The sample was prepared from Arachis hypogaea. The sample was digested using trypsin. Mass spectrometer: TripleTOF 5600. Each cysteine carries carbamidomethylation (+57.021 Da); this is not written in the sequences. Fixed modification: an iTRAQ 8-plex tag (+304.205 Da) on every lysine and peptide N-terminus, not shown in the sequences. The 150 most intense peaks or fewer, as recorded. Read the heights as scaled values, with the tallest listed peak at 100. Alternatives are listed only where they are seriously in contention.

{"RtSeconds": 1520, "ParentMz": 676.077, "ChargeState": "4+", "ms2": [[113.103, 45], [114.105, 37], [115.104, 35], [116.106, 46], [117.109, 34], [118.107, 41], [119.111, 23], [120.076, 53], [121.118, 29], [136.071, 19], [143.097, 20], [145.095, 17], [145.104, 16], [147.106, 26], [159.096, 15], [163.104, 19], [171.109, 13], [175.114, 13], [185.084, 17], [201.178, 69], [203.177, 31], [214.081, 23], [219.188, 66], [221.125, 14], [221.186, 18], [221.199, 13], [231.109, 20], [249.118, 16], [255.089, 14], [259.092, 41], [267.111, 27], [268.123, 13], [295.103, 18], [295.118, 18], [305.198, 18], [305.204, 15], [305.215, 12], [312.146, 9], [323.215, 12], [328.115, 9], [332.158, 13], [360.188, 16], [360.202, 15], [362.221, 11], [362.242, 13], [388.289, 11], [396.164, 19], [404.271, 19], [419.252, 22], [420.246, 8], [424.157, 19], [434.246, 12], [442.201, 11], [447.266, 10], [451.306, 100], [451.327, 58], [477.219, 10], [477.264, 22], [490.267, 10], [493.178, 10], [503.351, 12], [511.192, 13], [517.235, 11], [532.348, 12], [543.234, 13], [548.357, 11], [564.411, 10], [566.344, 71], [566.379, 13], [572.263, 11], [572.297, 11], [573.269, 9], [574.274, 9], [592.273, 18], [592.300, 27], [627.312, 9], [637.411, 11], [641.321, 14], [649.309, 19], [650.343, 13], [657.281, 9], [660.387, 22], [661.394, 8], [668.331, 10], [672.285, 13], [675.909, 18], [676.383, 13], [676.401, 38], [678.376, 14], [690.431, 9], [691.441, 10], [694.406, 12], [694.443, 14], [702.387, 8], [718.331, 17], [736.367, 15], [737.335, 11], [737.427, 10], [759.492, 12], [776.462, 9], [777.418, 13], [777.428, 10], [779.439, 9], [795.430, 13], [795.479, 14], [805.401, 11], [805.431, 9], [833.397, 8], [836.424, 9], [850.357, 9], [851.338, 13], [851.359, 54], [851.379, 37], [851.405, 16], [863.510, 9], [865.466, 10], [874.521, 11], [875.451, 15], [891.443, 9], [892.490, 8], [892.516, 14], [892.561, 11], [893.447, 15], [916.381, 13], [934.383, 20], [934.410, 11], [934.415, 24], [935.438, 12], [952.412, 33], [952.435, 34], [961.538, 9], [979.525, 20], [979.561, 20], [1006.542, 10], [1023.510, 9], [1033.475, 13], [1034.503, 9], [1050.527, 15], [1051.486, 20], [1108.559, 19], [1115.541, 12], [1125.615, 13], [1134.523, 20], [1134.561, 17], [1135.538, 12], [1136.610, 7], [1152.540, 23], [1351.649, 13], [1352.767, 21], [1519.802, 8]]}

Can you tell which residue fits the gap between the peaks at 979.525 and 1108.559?
gap=129.034; residue=glutamate (E); residue mass=129.043

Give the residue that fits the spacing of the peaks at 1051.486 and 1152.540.
They sit 101.054 apart, and that matches threonine (T) (residue mass 101.048).

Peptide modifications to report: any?
Yes. Mods: oxidation on M11.

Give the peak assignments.
451.327	y1 +K
566.344	y2 +D
694.406	y3 +Q
892.516	y5 +PT
979.525	y6 +S
490.267	y6 2+
1108.559	y7 +E
875.451	y12 2+
477.264	b2 +GD
592.300	b3 +D
649.309	b4 +G
851.359	b6 +SD
952.412	b7 +T
1051.486	b8 +V
1152.540	b9 +T
777.428	y4-H2O
961.538	y6-H2O
718.331	b5-H2O
934.410	b7-H2O
1033.475	b8-H2O
1134.523	b9-H2O
424.157	int M(ox)FE
305.215	cleaved tag
113.103	reporter
114.105	reporter
115.104	reporter
116.106	reporter
117.109	reporter
118.107	reporter
119.111	reporter
121.118	reporter

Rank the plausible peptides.
GDDGSDTVTFM(ox)FESPTQDK
Est. probability: 99%

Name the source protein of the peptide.
DNA sliding clamp PCNA (Ahy_A06g026732, A0A445CLH1), residues 92 to 110; number of other genes with the same peptide: 1.

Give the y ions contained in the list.
y1, y2, y3, y5, y6, y7 and y12.

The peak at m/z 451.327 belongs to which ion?
Identity of m/z 451.327: y1 - the last residue (K), charge 1+.

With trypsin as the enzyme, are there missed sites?
None present.